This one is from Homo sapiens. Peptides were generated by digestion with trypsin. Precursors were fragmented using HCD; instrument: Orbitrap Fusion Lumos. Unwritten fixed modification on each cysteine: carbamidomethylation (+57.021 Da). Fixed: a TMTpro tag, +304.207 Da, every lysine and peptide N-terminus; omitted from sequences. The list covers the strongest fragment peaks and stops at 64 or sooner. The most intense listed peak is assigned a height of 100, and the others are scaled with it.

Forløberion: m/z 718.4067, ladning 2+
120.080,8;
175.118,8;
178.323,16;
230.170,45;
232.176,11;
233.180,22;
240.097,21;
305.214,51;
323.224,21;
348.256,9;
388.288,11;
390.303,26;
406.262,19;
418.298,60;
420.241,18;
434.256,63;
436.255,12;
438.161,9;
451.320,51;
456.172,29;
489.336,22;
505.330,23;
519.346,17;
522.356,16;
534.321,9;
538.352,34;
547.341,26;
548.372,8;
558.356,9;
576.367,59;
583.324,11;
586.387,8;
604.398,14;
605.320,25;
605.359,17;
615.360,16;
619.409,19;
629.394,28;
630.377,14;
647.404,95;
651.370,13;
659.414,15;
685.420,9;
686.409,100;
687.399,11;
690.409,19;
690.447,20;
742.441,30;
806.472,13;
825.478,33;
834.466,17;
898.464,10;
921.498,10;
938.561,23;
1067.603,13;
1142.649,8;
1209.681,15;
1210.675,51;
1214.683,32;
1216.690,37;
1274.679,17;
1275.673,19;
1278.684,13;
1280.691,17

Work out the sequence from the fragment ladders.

The 2+ precursor ion, m/z 718.4067, has neutral mass 1434.799 Da.

y ions, from the C-terminus, starting at water plus a proton (19.018):
y1 451.320: +432.302 = K(+304.21)
y2 538.352: +87.032 = S
y3 685.420: +147.068 = F
y4 742.441: +57.021 = G
What remains between the final y ion and the whole peptide (MH+)? 693.37 = unidentified residues

Here is the b series, read from the N-terminus and starting from a proton (1.007):
b1 434.256: +433.249 = E with the terminal +304.21
b2 547.341: +113.085 = L/I
b? 898.464: +351.123 = unidentified residues
Beyond the last b ion, up to the whole peptide (MH+, less water): 519.33 = possibly K(+304.21) + S

b 547.341 plus y 742.441 differs from the neutral mass plus two protons by 147.03 = M(+15.99)

We match the spectrum to ELM(+15.99)GFSK, calculated mass 1434.804 Da. Telling L from I takes more than these masses.

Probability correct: 99%
Fragment annotation: 451.320: y1; 538.352: y2; 685.420: y3; 742.441: y4; 434.256: b1; 547.341: b2; 898.464: b5; 825.478: y5-CH4SO; 938.561: y6-CH4SO; 630.377: b3-CH4SO; 687.399: b4-CH4SO; 834.466: b5-CH4SO; 921.498: b6-CH4SO; 406.262: a1; 519.346: a2; 686.409: precursor-CH4SO^2; 120.080: imm(F); 305.214: cleaved tag